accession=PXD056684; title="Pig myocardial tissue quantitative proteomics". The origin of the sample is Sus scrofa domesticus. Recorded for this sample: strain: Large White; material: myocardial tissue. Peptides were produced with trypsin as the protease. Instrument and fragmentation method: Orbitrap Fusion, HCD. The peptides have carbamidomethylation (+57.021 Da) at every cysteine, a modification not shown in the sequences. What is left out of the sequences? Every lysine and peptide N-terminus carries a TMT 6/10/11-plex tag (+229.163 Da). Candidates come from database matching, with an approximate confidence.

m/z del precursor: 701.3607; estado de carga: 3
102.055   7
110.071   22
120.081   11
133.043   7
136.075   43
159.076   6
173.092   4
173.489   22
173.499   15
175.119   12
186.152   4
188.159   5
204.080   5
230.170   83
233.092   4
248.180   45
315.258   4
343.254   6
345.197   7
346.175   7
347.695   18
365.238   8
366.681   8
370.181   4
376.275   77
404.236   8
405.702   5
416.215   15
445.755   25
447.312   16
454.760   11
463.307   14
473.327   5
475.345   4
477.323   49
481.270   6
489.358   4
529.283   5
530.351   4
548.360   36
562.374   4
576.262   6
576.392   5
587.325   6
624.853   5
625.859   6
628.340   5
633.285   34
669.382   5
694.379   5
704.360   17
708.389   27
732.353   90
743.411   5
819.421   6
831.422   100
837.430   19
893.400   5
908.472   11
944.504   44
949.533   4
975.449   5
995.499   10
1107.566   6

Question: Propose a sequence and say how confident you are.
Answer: DCAGVVLYSAECATK, probability 99%

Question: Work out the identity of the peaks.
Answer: {"imm(E)": 102.055, "imm(C(cam))": 133.043, "imm(Y)": 136.075, "internal SA": 159.076, "internal AT": 173.092, "whole tag": 230.170, "b1": 345.197, "y1": 376.275, "y2": 477.323, "y3-H2O": 530.351, "y3": 548.360, "b3": 576.262, "b4": 633.285, "a5": 704.360, "y4": 708.389, "b5": 732.353, "y5-H2O": 819.421, "b6": 831.422, "y5": 837.430, "y6": 908.472, "b7": 944.504, "y7": 995.499, "b8": 1107.566}

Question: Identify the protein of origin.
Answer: Isovaleryl-CoA dehydrogenase, mitochondrial (KNSTRN, A0A8D1RIZ9), residues 501 to 515; it is shared, with other genes numbering 6.

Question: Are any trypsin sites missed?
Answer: None present.